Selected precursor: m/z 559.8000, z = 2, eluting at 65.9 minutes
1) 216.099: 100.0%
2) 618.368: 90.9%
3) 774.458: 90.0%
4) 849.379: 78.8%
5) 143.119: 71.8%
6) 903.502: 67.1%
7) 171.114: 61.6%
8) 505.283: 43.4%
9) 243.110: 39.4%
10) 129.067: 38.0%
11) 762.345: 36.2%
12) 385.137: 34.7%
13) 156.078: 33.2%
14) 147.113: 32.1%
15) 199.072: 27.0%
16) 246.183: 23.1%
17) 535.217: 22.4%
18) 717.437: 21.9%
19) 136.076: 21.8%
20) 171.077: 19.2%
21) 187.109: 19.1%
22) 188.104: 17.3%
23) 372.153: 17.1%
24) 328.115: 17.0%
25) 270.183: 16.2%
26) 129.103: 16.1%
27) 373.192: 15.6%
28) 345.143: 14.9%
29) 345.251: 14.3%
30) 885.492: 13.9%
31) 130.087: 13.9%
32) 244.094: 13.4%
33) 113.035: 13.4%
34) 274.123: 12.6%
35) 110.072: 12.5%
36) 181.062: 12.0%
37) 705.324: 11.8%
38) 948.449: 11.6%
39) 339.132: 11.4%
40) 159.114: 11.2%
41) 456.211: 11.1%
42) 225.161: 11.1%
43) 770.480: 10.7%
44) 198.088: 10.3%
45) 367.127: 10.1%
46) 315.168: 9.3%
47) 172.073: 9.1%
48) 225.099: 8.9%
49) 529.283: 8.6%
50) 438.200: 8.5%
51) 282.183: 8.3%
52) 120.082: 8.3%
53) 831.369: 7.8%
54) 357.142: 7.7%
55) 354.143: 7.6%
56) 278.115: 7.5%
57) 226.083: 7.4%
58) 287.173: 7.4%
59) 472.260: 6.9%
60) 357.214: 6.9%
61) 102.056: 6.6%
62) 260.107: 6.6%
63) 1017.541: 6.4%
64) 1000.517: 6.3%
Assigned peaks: y1 at 147.113 | y2 at 246.183 | y3 at 345.251 | y4 at 505.283 | y5 at 618.368 | y6 at 717.437 | y7 at 774.458 | y8 at 903.502 | y9 at 1017.541 | b2 at 216.099 | b3 at 345.143 | y1-H2O at 129.103 | y1-NH3 at 130.087 | y8-H2O at 885.492 | y9-NH3 at 1000.517 | b2-H2O at 198.088 | b2-NH3 at 199.072 | b3-NH3 at 328.115 | b4-NH3 at 385.137 | a2 at 188.104 | NE-H2O internal at 226.083 | NE internal at 244.094 | C[+57.0215]V internal at 260.107 | LC[+57.0215] internal at 274.123 | VLC[+57.0215] internal at 373.192 | VLC[+57.0215]V internal at 472.260 | Imm-E at 102.056
Sequences that fit:
1. TNEGVLC[+57.0215]VVK [99%]
Mods: carbamidomethylation on C7 | Monoisotopic mass: 1117.5801 Da | Error: +4.7 ppm | Share of listed intensity explained: 51%
Another precursor seems to contribute: GLVSGGLYESH (2+, m/z 559.78): y1 at 156.078 | b2 at 171.114 | y2 at 243.110 | b3 at 270.183 | b4 at 357.214 | y3 at 372.153 | y4 at 535.217 | y6 at 705.324 | y7 at 762.345 | y8 at 849.379 | y9 at 948.449

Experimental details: Sample species: Homo sapiens. Conditions of this sample: material: saliva; clinical group: healthy; fraction: 3. MS2 fragmentation method: HCD.